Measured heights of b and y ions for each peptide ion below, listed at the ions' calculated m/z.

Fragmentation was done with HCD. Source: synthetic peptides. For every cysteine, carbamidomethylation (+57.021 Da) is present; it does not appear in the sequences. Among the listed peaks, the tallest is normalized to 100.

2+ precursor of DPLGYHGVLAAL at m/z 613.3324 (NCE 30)
132.102 100 y1
203.139 79 y2
213.087 15 b2
274.176 8 y3
326.171 13 b3
383.193 7 b4
420.206 25 b8 2+
476.748 49 b9 2+
512.267 51 b10 2+
547.785 16 b11 2+
683.315 9 b6
740.336 16 b7
839.405 63 b8
900.494 12 y9
952.489 64 b9
1013.578 6 y10
1023.526 98 b10
1094.563 42 b11

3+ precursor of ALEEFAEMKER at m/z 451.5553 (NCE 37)
175.119 61 y1
185.128 35 b2
216.632 1 y3 2+
282.152 9 y4 2+
304.162 27 y2
314.171 1 b3
346.673 6 y5 2+
382.192 28 y6 2+
432.257 48 y3
455.726 24 y7 2+
520.247 3 y8 2+
563.297 98 y4
584.769 2 y9 2+
692.340 86 y5
763.377 100 y6
910.445 52 y7
1039.488 10 y8
1168.530 2 y9

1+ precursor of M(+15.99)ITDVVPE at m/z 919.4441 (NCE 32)
245.113 28 y2
261.127 53 b2
344.182 6 y3
362.174 27 b3
477.201 100 b4
576.270 75 b5
675.338 11 b6

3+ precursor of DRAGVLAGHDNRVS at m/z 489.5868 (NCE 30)
106.050 5 y1
272.135 5 b2
306.677 7 b6 2+
364.178 100 y6 2+
392.688 42 y7 2+
428.207 27 y8 2+
439.236 12 b9 2+
475.262 46 y4
484.749 12 y9 2+
496.749 27 b10 2+
499.262 56 b5
590.289 80 y5
598.313 12 y12 2+
612.346 49 b6
683.383 22 b7
727.348 17 y6
740.405 66 b8
784.370 44 y7
855.407 25 y8

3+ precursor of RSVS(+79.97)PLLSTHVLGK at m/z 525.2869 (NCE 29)
147.113 10 y1
159.113 8 y3 2+
204.134 13 y2
277.176 5 y5 2+
317.218 12 y3
327.700 5 y6 2+
343.209 4 b3
360.676 3 b6 2+
371.216 15 y7 2+
416.287 11 y4
427.758 20 y8 2+
460.734 2 b8 2+
510.207 8 b4
532.827 9 y10 2+
553.346 16 y5
579.787 12 b10 2+
607.260 5 b5
629.321 7 b11 2+
654.393 17 y6
685.863 5 b12 2+
714.374 2 b13 2+
720.344 57 b6
741.425 100 y7
833.428 5 b7
854.509 46 y8
967.594 3 y9

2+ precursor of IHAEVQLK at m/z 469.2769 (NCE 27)
147.113 5 y1
251.150 35 b2
260.197 4 y2
322.187 5 b3
388.255 2 y3
412.735 100 y7 2+
451.230 2 b4
487.324 4 y4
550.298 2 b5
616.366 5 y5
678.357 4 b6
687.404 37 y6
791.441 1 b7
824.462 2 y7

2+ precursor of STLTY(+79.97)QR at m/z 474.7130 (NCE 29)
175.119 4 y1
189.087 21 b2
303.178 6 y2
324.131 4 y4 2+
380.673 24 y5 2+
403.219 1 b4
431.197 1 y6 2+
546.207 29 y3
647.255 100 y4
760.339 74 y5
861.387 2 y6